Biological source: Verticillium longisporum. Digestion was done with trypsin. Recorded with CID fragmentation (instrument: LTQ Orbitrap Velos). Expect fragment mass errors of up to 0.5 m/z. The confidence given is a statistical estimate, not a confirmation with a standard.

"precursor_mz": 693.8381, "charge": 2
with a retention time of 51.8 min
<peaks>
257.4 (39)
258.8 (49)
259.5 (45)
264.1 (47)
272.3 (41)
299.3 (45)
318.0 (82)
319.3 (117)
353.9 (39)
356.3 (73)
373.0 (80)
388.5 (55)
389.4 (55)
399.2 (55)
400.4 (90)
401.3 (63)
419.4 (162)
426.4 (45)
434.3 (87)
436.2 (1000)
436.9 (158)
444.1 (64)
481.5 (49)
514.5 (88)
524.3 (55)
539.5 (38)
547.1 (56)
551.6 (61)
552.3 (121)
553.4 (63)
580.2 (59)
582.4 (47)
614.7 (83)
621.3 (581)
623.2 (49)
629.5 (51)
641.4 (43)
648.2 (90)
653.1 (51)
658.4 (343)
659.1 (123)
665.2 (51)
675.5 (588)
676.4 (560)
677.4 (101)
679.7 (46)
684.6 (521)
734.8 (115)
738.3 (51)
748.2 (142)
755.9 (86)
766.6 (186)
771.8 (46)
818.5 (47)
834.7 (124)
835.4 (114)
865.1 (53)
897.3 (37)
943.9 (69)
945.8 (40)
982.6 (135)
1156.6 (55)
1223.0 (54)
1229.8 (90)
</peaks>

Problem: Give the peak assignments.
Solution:
552.3  b4
621.3  y5
684.6  precursor-H2O^2+
766.6  b6
818.5  y7-NH3
835.4  y7
982.6  y8

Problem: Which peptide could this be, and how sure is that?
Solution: FQEFTIPDFSR
Match confidence: high, 99%

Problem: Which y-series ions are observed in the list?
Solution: y5, y7 and y8.